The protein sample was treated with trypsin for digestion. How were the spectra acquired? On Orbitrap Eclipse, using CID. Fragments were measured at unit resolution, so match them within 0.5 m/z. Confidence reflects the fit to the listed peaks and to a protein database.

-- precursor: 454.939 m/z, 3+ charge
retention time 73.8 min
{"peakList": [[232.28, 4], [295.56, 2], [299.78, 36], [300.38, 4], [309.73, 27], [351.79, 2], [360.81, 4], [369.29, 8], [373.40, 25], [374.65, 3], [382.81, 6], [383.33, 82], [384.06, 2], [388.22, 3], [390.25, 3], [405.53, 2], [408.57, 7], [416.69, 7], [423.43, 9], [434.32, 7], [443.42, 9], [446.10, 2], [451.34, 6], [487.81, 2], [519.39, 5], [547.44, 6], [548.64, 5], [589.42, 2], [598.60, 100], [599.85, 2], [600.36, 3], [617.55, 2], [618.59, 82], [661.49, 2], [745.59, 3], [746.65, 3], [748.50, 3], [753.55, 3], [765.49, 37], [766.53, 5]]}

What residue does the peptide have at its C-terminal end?
Lysine [K].

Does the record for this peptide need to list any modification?
Yes, the peptide is modified: a TMTpro tag on the N-terminus and a TMTpro tag on K7.

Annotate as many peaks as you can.
451.34: y1, 598.60: y2, 299.78: y2^2, 745.59: y3, 373.40: y3^2, 547.44: b3, 618.59: b4, 309.73: b4^2, 765.49: b5, 383.33: b5^2, 519.39: a3, 766.53: b5 iso1

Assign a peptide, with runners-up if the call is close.
(tmtpro)-GANAFFK(tmtpro) - very likely

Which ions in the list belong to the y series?
y1, y2 and y3.

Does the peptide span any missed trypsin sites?
Zero.

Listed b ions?
b3, b4 and b5.